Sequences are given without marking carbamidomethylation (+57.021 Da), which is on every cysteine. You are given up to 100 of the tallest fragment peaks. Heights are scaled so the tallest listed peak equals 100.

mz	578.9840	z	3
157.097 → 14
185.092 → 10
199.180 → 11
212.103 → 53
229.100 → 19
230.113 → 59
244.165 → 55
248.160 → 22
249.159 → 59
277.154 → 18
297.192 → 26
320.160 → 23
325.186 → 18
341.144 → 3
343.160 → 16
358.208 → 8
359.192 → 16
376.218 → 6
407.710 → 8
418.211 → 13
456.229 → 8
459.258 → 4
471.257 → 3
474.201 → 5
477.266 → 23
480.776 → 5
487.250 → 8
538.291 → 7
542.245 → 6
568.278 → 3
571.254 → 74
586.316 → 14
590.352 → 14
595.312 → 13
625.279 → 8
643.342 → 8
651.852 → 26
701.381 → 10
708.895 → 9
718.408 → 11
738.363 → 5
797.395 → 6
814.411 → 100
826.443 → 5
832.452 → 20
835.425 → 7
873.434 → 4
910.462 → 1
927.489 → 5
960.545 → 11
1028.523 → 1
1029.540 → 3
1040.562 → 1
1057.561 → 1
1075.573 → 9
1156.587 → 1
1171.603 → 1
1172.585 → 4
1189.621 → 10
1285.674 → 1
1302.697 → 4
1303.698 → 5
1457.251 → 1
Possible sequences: {"GVYILNDKNQLTQTK": "confident, 99%"}
Modified residues: none; Elemental formula: C76H127N21O25; Calculated monoisotopic mass: 1733.9312 Da; Intensity explained: 32%; Cleavages seen: 12 of 14; Taxon: Salmo salar; Observed mass: 1733.930 Da; Order not shown by the fragments: G1-V2, T14-K15
Assignments: 651.852: y11^2; 477.266: y4; 320.160: b3; 248.160: y2; 832.452: y7; 343.160: LND internal; 359.192: y3-NH3; 157.097: b2; 590.352: y5; 595.312: y10^2; 960.545: y8; 718.408: y6; 701.381: y6-NH3; 1189.621: y10; 1075.573: y9; 643.342: b6-NH3; 358.208: y3-H2O; 538.291: y9^2; 376.218: y3; 480.776: y8^2; 1303.698: y11 iso1; 1172.585: y10-NH3; 1302.697: y11; 459.258: y4-H2O; 471.257: LNDK internal; 1171.603: y10-H2O; 1285.674: y11-NH3; 1057.561: y9-H2O
Another precursor seems to contribute: GATLPMVQDPK, 2+, precursor 578.81. Ions: 230.113: b3; 244.165: y2; 487.250: y4; 586.316: y5; 814.411: y7; 927.489: y8

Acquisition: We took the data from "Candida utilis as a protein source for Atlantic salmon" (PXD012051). The sample was taken from Salmo salar. Peptides were produced with trypsin as the protease. Instrument used: Q Exactive.